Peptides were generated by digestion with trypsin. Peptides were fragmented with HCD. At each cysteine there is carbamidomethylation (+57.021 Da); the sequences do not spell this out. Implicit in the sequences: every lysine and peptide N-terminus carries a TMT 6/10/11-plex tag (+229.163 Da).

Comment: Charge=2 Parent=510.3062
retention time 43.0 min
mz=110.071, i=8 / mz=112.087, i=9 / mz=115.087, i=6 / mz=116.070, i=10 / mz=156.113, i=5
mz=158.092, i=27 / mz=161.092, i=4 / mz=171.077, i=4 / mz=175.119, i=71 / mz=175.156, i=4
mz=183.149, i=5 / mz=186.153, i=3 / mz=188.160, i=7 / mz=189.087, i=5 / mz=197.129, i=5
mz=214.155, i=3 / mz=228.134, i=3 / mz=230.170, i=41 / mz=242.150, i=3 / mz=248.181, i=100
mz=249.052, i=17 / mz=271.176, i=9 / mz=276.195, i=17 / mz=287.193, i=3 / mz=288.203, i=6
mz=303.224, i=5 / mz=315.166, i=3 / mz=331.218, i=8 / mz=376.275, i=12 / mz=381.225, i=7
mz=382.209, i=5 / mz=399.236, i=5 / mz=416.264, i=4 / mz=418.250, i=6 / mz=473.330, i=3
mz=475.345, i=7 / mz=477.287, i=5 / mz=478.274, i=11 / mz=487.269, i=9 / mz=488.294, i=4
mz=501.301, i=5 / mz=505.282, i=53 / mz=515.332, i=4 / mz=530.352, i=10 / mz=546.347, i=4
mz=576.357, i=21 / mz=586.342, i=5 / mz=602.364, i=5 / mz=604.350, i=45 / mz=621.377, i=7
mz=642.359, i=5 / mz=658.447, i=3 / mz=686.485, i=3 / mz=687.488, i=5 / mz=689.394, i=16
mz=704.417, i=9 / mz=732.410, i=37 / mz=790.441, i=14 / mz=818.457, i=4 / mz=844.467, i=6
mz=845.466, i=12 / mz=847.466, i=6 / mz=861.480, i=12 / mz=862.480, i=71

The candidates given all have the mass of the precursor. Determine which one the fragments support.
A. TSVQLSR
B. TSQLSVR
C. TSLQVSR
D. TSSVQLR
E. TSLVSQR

Candidate D, TSSVQLR. Matching b and y ions: 5 for A, 5 for B, 5 for C, 11 for D and 5 for E.

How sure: high, 99%
Fragment annotation: 175.119 [y1]; 288.203 [y2]; 416.264 [y3]; 515.332 [y4]; 602.364 [y5]; 689.394 [y6]; 331.218 [b1]; 418.250 [b2]; 505.282 [b3]; 604.350 [b4]; 732.410 [b5]; 158.092 [y1-NH3]; 271.176 [y2-NH3]; 399.236 [y3-NH3]; 487.269 [b3-H2O]; 586.342 [b4-H2O]; 303.224 [a1]; 477.287 [a3]; 576.357 [a4]; 704.417 [a5]; 501.301 [p-H2O++]; 315.166 [internal SVQ]; 112.087 [imm. R-NH3]; 230.170 [tag ion]